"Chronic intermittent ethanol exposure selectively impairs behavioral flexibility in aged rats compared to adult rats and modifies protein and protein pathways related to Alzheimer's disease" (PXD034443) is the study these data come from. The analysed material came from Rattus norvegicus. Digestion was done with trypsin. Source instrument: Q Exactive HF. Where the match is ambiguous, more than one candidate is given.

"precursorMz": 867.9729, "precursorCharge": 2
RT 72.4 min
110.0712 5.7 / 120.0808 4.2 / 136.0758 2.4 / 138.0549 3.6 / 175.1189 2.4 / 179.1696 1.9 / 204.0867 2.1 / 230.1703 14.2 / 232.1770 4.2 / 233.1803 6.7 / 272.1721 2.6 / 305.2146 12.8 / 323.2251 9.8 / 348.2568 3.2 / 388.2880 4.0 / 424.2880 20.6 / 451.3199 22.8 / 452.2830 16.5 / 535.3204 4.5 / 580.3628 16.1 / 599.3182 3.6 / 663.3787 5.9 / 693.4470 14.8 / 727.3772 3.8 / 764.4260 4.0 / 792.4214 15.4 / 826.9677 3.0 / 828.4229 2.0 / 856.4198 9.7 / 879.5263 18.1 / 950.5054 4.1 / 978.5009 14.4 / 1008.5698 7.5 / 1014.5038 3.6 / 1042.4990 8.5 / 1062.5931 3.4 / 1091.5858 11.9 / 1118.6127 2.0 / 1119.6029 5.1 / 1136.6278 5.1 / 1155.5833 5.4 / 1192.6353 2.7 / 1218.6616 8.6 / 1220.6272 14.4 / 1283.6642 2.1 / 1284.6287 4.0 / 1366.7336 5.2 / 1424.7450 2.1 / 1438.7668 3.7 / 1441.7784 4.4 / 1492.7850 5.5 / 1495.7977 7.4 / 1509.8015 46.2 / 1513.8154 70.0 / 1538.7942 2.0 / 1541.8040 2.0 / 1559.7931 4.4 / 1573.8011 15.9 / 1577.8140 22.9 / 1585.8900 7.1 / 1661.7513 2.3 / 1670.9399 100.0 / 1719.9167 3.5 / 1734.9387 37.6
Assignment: (+304.21)-FM(+15.99)QEWLEK(+304.21) (very high, 99%)
Mods: a TMTpro tag on the N-terminus, oxidation on M2 and a TMTpro tag on K8 | Molecular formula: C68[13C]14H125N13[15N]4O21S | Precursor error: +0.3 ppm | Share of listed intensity explained: 43% | Backbone bonds with an ion: 7 of 7 | Taxon: Rattus norvegicus
Identified fragments: imm F = 120.08, intact tag = 305.21, a1+ = 424.29, y1+ = 451.32, b1+ = 452.28, b2-CH4SO+ = 535.32, y2+ = 580.36, b2+ = 599.32, b3-CH4SO+ = 663.38, y3+ = 693.45, b3+ = 727.38, b4-CH4SO+ = 792.42, a4+ = 828.42, b4+ = 856.42, y4+ = 879.53, b5-CH4SO+ = 978.50, y5+ = 1008.57, a5+ = 1014.50, b5+ = 1042.50, b6-CH4SO+ = 1091.59, y6-H2O+ = 1118.61, y6-NH3+ = 1119.60, y6+ = 1136.63, b6+ = 1155.58, b7-CH4SO+ = 1220.63, y7+ = 1283.66, b7+ = 1284.63, p+ = 1734.94